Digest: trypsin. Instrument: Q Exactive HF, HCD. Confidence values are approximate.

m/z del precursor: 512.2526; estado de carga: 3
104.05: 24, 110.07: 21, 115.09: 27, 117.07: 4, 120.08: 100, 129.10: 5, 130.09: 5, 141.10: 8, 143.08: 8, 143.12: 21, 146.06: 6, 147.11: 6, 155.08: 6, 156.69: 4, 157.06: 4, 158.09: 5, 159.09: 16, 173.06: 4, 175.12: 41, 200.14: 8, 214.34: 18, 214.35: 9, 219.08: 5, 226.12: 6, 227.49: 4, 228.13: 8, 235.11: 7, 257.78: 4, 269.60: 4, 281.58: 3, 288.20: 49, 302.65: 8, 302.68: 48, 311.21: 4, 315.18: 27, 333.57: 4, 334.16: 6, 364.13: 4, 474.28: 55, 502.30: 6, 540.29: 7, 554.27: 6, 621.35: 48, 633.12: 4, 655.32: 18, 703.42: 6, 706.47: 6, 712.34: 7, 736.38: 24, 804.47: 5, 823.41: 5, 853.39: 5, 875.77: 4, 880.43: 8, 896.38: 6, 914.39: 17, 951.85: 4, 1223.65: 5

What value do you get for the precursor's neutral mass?
In daltons, 1533.736, from (m/z − 1.00728) × 3.

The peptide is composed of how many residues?
The peptide is 14 residues long.

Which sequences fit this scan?
  TGQPGVDGSN[+0.9840]FWIR [near certain, 99%]

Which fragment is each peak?
immonium F 120.08
y3+ 474.28
y2+ 288.20
y4+ 621.35
y1+ 175.12
y5+ 736.38
b10+ 914.39
immonium W 159.09
y7+ 880.43
b10-H2O+ 896.38
internal QP 226.12
internal PG 155.08
internal FW 334.16
y1-NH3+ 158.09
y6+ 823.41
internal DG 173.06

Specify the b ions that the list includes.
b10.

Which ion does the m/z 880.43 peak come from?
That's y7+ at m/z 880.43, in other words the last 7 residues (GSNFWIR), charge 1+.

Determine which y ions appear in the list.
y1, y2, y3, y4, y5, y6 and y7.

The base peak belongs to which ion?
Peak at m/z 120.08, assigned immonium F: the immonium ion of phenylalanine.